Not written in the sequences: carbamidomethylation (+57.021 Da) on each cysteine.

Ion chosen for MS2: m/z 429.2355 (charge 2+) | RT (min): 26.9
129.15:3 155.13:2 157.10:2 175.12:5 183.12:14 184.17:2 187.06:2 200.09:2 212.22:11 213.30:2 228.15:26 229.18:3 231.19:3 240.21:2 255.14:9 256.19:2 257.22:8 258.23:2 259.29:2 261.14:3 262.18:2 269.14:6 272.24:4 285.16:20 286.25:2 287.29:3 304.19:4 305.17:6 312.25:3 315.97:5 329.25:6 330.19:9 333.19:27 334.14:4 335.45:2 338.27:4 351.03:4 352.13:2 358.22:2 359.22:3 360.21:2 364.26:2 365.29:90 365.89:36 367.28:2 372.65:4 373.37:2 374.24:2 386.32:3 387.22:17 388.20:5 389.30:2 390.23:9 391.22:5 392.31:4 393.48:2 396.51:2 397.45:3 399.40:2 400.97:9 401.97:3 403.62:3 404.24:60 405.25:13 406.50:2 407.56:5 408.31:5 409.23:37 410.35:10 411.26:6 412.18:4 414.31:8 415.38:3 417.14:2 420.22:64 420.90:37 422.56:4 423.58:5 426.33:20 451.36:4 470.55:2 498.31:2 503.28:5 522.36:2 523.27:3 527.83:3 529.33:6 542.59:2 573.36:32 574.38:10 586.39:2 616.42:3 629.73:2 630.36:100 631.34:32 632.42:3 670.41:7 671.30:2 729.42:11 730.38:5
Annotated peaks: 129.15 b2; 157.10 y1-18; 175.12 y1; 200.09 a3; 228.15 b3; 255.14 y2-17; 257.22 a4; 272.24 y2; 285.16 b4; 329.25 y3; 365.29 y7^2; 400.97 y8^2; 409.23 y4-17; 410.35 y4-17 iso1; 414.31 b5-18; 420.22 parent-18^2; 426.33 y4; 529.33 b6; 573.36 y5; 574.38 y5 iso1; 586.39 b7; 630.36 y6; 631.34 y6 iso1; 729.42 y7; 730.38 y7 iso1
Possible sequences:
1. GAVGFPGPR	very high, 99%
PTMs: none
Cleavages seen: 8 of 8
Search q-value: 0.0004
Order not fixed by the main ion series: none

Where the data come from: Conditions of this sample: run type: standard; material: synthetic tryptic peptide pool. Fragmentation by CID; spectra measured on Orbitrap Fusion ETD. Fragment masses are of low resolution, good to about 0.5 m/z. These are synthetic peptides, not a digest.